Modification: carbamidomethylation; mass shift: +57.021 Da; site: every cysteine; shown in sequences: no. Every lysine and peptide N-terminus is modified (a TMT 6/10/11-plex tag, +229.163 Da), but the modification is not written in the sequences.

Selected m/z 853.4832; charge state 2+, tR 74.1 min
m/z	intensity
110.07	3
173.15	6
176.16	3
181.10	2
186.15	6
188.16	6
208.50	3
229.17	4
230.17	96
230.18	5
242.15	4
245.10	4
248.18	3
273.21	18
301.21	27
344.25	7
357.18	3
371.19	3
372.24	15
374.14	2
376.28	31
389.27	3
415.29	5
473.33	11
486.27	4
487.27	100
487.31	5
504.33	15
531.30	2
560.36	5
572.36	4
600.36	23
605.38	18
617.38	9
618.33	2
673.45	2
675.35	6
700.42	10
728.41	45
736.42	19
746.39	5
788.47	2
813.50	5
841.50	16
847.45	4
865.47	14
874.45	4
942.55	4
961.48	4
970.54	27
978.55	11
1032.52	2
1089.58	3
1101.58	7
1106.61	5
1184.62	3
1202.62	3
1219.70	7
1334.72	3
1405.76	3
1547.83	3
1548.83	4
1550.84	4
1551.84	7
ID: AADLQLEMTQK (prob. 0.99)
Modified residues: only the fixed ones
Error: +1.9 ppm
Backbone bonds with an ion: 10 of 10
Protein: Branched-chain-amino-acid aminotransferase, mitochondrial (BCAT2, O15382)
Organism: Homo sapiens
Stretches of unproven order: none
Peak assignments: {"tag ion": 230.17, "int. LQ": 242.15, "a(1)": 273.21, "b(1)": 301.21, "a(2)": 344.25, "int. DLQ": 357.18, "int. QLE": 371.19, "b(2)": 372.24, "y(1)": 376.28, "b(3)": 487.27, "y(2)-NH3": 487.31, "y(2)": 504.33, "a(4)": 572.36, "b(4)": 600.36, "y(3)": 605.38, "a(5)": 700.42, "b(5)": 728.41, "y(4)": 736.42, "a(6)": 813.50, "b(6)": 841.50, "y(5)-H2O": 847.45, "y(5)": 865.47, "a(7)": 942.55, "b(7)": 970.54, "y(6)": 978.55, "y(7)-NH3": 1089.58, "b(8)": 1101.58, "y(7)": 1106.61, "b(9)-H2O": 1184.62, "b(9)": 1202.62, "y(8)": 1219.70, "y(9)": 1334.72, "y(10)": 1405.76}

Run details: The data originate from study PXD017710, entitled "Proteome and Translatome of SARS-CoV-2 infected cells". Taxon: Homo sapiens. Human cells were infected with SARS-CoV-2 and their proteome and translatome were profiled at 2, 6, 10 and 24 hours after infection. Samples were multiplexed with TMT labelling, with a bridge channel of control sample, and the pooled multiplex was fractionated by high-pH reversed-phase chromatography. Experimental condition: run type: fraction series; material: cells; fraction: 4. Protease for the digest: trypsin. These are HCD spectra acquired on Q Exactive HF.